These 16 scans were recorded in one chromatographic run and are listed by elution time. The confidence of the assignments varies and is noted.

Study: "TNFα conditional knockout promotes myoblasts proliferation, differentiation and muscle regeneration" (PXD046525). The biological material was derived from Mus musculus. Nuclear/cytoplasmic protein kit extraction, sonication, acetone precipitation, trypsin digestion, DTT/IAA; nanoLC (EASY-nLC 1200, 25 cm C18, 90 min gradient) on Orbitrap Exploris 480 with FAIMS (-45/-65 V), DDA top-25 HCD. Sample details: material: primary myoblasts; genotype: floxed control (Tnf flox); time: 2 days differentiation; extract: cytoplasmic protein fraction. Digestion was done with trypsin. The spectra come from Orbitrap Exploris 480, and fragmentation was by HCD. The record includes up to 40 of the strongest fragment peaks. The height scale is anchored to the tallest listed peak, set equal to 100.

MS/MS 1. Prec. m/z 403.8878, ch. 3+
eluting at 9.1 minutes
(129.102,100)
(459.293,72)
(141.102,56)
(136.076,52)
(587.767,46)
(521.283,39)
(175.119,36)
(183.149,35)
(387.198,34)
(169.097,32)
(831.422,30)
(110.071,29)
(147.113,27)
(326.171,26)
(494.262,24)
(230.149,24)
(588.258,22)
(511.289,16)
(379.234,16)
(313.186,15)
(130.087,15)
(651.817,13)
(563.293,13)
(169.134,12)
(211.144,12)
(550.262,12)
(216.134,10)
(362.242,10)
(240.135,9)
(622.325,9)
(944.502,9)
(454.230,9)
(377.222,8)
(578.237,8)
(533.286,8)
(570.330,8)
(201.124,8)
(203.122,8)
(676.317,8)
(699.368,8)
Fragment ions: 147.113 y1 +K, 362.242 y3 +SK, 459.293 y4 +P, 230.149 y4²⁺, 831.422 y7 +DQE, 944.502 y8 +I, 521.283 y9²⁺ +P, 169.097 b2 +PA, 379.234 b4 +PI, 494.262 b5 +D, 622.325 b6 +Q, 129.102 y1-H2O, 130.087 y1-NH3, 570.330 y5-H2O, 699.368 y6-NH3, 141.102 a2, 183.149 internal-PI-CO, 211.144 internal-PI, 216.134 internal-SK, 313.186 internal-PSK, 326.171 internal-PID, 454.230 internal-PIDQ
Call: PAPIDQEPSKK
Certainty: 99%
Lower-ranked matches: n/a

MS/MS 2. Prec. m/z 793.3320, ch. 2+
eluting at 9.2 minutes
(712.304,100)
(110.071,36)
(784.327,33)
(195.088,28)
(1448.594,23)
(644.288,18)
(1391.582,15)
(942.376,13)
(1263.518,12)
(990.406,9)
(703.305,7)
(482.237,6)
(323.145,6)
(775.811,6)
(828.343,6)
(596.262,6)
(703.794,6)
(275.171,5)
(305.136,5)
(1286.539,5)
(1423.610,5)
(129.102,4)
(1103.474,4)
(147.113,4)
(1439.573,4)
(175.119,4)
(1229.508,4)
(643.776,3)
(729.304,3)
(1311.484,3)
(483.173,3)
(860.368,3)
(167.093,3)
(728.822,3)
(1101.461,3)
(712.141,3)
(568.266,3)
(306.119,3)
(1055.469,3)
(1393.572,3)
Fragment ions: -
Call: unknown

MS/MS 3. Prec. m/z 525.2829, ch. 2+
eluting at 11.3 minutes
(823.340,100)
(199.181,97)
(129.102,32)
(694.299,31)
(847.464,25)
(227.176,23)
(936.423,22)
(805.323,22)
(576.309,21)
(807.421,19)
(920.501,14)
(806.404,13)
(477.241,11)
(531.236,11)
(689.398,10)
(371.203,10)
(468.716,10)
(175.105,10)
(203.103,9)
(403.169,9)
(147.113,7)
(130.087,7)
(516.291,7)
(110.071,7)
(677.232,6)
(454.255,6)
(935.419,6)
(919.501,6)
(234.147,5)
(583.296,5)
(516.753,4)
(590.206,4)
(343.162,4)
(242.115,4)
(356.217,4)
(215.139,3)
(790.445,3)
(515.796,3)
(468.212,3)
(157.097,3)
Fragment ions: 477.241 y4, 576.309 y5 +V, 689.398 y6 +I, 790.445 y7 +T, 847.464 y8 +G, 203.103 b2 +TT, 242.115 b3-H2O, 343.162 b4-H2O, 175.105 a2
Call: TTGTIVSSQR
Certainty: 99%
Lower-ranked matches: n/a

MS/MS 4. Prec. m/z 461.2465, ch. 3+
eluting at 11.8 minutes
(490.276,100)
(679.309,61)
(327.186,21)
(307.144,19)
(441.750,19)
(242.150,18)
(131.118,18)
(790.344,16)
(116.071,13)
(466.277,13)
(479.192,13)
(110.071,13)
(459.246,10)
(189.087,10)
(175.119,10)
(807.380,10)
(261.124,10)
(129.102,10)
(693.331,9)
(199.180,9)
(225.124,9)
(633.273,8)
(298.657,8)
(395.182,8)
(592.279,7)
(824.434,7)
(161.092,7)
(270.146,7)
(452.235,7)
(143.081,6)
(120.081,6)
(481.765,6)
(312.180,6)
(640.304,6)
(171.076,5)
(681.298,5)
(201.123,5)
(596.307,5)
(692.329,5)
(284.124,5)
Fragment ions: 175.119 y1 +R, 441.750 y9²⁺, 490.276 y10²⁺ +P, 189.087 b2 +ST, 481.765 y10-NH3²⁺, 171.076 b2-H2O, 270.146 b3-H2O, 161.092 a2
Call: STVDPPAPSAGR[Methyl]GR
Certainty: 35%
Lower-ranked matches: n/a

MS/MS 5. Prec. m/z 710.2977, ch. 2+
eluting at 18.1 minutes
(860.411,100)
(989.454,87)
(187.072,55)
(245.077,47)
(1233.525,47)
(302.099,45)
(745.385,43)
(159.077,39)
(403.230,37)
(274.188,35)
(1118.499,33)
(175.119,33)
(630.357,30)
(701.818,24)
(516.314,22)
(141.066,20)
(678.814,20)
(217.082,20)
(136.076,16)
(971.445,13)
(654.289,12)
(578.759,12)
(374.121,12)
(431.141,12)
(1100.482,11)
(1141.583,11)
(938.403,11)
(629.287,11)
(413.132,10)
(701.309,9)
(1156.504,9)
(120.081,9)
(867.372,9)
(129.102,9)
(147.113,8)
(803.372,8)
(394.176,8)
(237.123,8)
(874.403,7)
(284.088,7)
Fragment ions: 175.119 y1 +R, 274.188 y2 +V, 403.230 y3 +E, 516.314 y4 +L, 630.357 y5 +N, 745.385 y6 +N[Deamidated], 860.411 y7 +D, 989.454 y8 +E, 1118.499 y9 +E, 1233.525 y10 +D, 187.072 b2 +GE, 302.099 b3 +D, 431.141 b4 +E, 971.445 y8-H2O, 1100.482 y9-H2O, 284.088 b3-H2O, 413.132 b4-H2O, 159.077 a2, 217.082 internal-ED-CO, 245.077 internal-ED, 374.121 internal-EDE
Call: GEDEEDN[Deamidated]NLEVR
Certainty: 95%
Lower-ranked matches: n/a

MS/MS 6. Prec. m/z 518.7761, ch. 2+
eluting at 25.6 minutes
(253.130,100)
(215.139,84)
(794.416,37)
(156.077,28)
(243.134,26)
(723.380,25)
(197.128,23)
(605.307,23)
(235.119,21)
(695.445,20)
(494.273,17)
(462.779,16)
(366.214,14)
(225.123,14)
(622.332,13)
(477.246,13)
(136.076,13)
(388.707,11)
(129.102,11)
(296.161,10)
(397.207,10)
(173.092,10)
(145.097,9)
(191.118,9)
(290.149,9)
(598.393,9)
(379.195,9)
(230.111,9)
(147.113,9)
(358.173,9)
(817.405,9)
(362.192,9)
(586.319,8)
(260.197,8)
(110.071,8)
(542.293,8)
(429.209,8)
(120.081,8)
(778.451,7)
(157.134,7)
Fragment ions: 156.077 y1 +H, 253.130 y2 +P, 366.214 y3 +L, 494.273 y4 +Q, 622.332 y5 +Q, 723.380 y6 +T, 362.192 y6²⁺, 794.416 y7 +A, 243.134 b2 +EL, 235.119 y2-H2O, 477.246 y4-NH3, 605.307 y5-NH3, 388.707 y7-H2O²⁺, 225.123 b2-H2O, 296.161 b3-H2O, 397.207 b4-H2O, 215.139 a2, 145.097 internal-AT-CO, 173.092 internal-AT, 230.111 internal-TQ, 358.173 internal-TQQ, 429.209 internal-ATQQ, 110.071 imm H
Call: ELATQQLPH
Certainty: 99%
Lower-ranked matches: n/a

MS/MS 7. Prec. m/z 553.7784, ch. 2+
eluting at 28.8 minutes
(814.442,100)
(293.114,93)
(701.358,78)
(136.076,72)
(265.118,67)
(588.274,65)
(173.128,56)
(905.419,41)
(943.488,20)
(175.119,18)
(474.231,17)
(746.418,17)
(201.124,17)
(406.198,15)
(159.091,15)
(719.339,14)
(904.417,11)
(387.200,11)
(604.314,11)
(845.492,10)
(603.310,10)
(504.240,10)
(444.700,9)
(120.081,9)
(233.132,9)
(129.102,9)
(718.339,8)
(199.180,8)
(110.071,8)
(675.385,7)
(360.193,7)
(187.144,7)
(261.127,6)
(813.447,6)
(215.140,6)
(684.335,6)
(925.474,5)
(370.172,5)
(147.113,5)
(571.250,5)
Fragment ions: 175.119 y1 +R, 387.200 y3 +PD, 474.231 y4 +S, 588.274 y5 +N, 701.358 y6 +L, 814.442 y7 +I, 943.488 y8 +E, 293.114 b2 +YE, 406.198 b3 +I, 370.172 y3-NH3, 571.250 y5-NH3, 684.335 y6-NH3, 925.474 y8-H2O, 265.118 a2, 136.076 imm Y
Call: YEILNSPDR
Certainty: 99%
Lower-ranked matches: n/a

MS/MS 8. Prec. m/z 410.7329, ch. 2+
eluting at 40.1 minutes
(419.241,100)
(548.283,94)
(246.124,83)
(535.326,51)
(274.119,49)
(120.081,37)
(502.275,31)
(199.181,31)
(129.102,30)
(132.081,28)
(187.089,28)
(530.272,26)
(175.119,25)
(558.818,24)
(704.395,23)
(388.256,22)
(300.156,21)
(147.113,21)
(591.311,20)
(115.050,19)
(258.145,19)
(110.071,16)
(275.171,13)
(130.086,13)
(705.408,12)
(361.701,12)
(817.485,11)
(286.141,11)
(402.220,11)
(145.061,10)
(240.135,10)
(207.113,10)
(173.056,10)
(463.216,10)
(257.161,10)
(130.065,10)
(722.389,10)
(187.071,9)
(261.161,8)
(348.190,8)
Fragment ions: 147.113 y1 +K, 275.171 y2 +Q, 388.256 y3 +L, 535.326 y4 +F, 173.056 b2 +DG, 286.141 b3 +L, 129.102 y1-H2O, 130.086 y1-NH3, 257.161 y2-H2O, 145.061 a2, 258.145 a3, 402.220 precursor-NH3²⁺, 120.081 imm F
Call: DGLFLQK
Certainty: 99%
Lower-ranked matches: n/a

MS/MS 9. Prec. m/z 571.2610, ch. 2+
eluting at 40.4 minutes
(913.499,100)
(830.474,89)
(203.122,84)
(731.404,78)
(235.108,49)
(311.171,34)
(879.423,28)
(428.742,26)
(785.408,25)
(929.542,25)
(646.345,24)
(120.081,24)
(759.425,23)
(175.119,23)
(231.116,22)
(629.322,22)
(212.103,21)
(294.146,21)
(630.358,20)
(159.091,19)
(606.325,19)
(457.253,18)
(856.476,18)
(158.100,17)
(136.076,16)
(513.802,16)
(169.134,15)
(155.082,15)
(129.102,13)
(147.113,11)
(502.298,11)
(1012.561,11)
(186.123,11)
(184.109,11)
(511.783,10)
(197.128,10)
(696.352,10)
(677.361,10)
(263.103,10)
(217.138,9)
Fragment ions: 147.113 y1 +K, 606.325 y6, 677.361 y7 +A, 879.423 y9 +SD, 263.103 b2 +DF, 129.102 y1-H2O, 186.123 y2-H2O, 235.108 a2, 120.081 imm F
Call: DFSDAPFSAGK
Certainty: 80%
Lower-ranked matches: n/a

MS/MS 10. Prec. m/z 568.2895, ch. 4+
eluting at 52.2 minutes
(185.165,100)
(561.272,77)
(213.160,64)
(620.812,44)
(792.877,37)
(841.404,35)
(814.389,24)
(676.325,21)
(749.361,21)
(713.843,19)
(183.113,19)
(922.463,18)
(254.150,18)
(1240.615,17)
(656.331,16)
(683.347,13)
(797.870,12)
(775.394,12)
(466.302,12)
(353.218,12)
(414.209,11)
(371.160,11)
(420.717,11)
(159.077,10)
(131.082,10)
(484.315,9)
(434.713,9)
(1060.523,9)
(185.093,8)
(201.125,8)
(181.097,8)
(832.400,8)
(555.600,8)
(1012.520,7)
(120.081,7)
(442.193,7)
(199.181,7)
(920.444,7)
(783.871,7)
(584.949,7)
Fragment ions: -
Call: no peptide assigned

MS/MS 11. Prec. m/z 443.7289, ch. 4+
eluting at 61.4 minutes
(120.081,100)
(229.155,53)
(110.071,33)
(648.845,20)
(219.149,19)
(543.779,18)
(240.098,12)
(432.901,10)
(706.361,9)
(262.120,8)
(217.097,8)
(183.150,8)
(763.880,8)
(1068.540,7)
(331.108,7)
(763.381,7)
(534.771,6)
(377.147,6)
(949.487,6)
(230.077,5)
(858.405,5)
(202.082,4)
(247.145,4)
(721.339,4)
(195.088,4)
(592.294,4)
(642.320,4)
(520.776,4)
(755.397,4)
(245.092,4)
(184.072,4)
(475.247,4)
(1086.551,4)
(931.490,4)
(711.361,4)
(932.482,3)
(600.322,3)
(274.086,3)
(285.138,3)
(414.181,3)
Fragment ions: 229.155 y2 +PL, 642.320 y5 +EFH, 755.397 y6 +I, 949.487 y8 +GH, 475.247 y8²⁺, 1086.551 y9 +H, 543.779 y9²⁺, 600.322 y10²⁺ +I, 648.845 y11²⁺ +P, 432.901 y11³⁺, 706.361 y12²⁺ +D, 763.381 y13²⁺ +N, 247.145 b2 +VF, 931.490 y8-H2O, 1068.540 y9-H2O, 534.771 y9-H2O²⁺, 219.149 a2, 195.088 internal-HG, 202.082 internal-ND-CO, 230.077 internal-ND, 262.120 internal-FN, 377.147 internal-FND, 414.181 internal-EFH, 110.071 imm H, 120.081 imm F, 763.880 y13²⁺+i
Call: VFNDPIHGHIEFHPL
Certainty: 99%
Lower-ranked matches: n/a

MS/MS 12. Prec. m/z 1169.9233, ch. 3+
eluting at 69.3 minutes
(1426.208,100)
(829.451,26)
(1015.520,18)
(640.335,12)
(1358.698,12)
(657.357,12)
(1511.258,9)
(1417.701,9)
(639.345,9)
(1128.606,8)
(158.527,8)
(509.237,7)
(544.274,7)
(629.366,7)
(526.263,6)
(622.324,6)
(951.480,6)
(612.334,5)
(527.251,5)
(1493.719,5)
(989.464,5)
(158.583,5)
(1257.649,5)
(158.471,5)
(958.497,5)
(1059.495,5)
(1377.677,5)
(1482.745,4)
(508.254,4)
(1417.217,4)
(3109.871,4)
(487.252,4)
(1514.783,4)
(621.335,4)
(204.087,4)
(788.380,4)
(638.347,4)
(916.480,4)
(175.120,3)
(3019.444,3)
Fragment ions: 175.120 y1 +R, 829.451 y8, 958.497 y9 +E, 1015.520 y10 +G, 1128.606 y11 +L, 1257.649 y12 +E, 1358.698 y13 +T, 1514.783 y15 +GV, 1377.677 y25²⁺, 1426.208 y26²⁺ +P, 1482.745 y27²⁺ +L, 1511.258 y28²⁺ +G, 487.252 b5, 544.274 b6 +G, 657.357 b7 +L, 1417.701 y26-NH3²⁺, 526.263 b6-H2O, 527.251 b6-NH3, 639.345 b7-H2O, 640.335 b7-NH3, 629.366 a7
Call: LSTNAGLPPSYETIKEEYGVTELGEPSNSAVVR
Certainty: 90%
Lower-ranked matches: n/a

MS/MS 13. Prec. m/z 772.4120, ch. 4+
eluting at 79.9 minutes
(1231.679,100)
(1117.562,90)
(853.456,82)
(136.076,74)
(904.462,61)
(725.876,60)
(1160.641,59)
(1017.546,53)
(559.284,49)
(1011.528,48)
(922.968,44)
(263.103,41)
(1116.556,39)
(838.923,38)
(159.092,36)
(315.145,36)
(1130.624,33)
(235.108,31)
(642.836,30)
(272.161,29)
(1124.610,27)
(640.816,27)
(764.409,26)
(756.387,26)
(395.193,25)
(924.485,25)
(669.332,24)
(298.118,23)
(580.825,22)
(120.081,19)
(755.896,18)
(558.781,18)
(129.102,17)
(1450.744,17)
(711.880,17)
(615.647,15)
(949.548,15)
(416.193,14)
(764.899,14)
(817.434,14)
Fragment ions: 853.456 y7, 924.485 y8 +A, 1011.528 y9 +S, 1124.610 y10 +I, 640.816 b12²⁺, 669.332 b13²⁺ +G, 1450.744 b14 +L, 725.876 b14²⁺, 838.923 b16²⁺ +PE, 922.968 b18-H2O²⁺, 272.161 internal-ISA, 120.081 imm F, 136.076 imm Y
Call: THLQGSVHTYVGGLPEVSVISAPVTAFYR at M+1
Certainty: 90%
Lower-ranked matches: n/a

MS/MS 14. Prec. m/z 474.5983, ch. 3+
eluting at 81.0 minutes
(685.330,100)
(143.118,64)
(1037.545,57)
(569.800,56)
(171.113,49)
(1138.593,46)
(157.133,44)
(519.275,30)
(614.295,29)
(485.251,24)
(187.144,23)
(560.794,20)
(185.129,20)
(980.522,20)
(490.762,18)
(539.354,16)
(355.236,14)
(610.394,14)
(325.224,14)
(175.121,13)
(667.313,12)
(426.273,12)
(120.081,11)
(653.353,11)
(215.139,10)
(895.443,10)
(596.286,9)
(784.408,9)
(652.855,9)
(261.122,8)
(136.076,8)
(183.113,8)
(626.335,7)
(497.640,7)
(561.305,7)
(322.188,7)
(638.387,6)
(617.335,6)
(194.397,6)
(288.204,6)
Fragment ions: 175.121 y1 +R, 322.188 y2 +F, 485.251 y3 +Y, 614.295 y4 +E, 685.330 y5 +A, 784.408 y6 +V, 980.522 y8 +LT[Dehydrated], 490.762 y8²⁺, 1037.545 y9 +G, 519.275 y9²⁺, 1138.593 y10 +T, 569.800 y10²⁺, 626.335 y11²⁺ +L, 171.113 b2 +VA, 638.387 b7, 596.286 y4-H2O, 667.313 y5-H2O, 560.794 y10-H2O²⁺, 617.335 y11-H2O²⁺, 652.855 y12-H2O²⁺, 653.353 y12-NH3²⁺, 143.118 a2, 610.394 a7, 157.133 internal-AL-CO, 183.113 internal-T[Dehydrated]V, 185.129 internal-AL, 187.144 internal-LT-CO, 215.139 internal-LT, 120.081 imm F, 136.076 imm Y
Call: VALTGLT[Dehydrated]VAEYFR
Certainty: 85%
Lower-ranked matches: n/a

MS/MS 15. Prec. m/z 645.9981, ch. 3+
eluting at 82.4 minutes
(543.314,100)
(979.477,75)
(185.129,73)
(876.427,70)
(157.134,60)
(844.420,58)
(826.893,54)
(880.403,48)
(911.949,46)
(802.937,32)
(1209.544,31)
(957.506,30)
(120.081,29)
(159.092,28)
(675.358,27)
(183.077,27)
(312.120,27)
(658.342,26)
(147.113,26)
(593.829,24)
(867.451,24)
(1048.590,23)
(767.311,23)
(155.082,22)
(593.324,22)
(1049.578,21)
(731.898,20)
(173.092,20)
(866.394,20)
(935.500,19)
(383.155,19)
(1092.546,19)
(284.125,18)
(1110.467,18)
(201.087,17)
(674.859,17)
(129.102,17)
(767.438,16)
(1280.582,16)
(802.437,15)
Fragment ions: 147.113 y1 +K, 543.314 y5, 658.342 y6 +D, 844.420 y7 +W, 957.506 y8 +I, 826.893 y15²⁺, 876.427 y16²⁺ +V, 911.949 y17²⁺ +A, 185.129 b2 +IA, 767.311 b8, 880.403 b9 +L, 979.477 b10 +V, 1092.546 b11 +I, 129.102 y1-H2O, 157.134 a2, 284.125 internal-PDA, 159.092 imm W
Call: IAVGSDSDLVIWDPDALK and a sodium ion in place of a proton (+21.982 Da), position not fixed by the fragments
Certainty: 90%
Lower-ranked matches: n/a

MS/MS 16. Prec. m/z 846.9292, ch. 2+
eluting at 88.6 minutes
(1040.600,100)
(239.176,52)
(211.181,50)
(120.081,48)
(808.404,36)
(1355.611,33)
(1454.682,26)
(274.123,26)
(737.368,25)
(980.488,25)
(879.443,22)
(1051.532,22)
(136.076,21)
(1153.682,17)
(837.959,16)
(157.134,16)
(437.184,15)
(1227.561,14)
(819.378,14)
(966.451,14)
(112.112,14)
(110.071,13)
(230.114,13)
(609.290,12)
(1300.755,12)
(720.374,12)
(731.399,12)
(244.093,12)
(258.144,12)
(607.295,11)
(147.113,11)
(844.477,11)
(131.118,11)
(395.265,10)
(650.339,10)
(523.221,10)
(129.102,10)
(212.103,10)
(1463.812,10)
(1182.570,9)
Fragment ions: 147.113 y1 +K, 609.290 y5, 966.451 y8 +EEV, 1227.561 y10 +NF, 1355.611 y12 +GA, 1454.682 y13 +V, 239.176 b2 +[Delta:H(2)C(2)]-VL, 395.265 b4 +VG, 129.102 y1-H2O, 258.144 y2-H2O, 819.378 y7-H2O, 211.181 a2, 120.081 imm F
Call: [Delta:H(2)C(2)]-VLVGANFEEVAFDEK
Certainty: 80%
Lower-ranked matches: n/a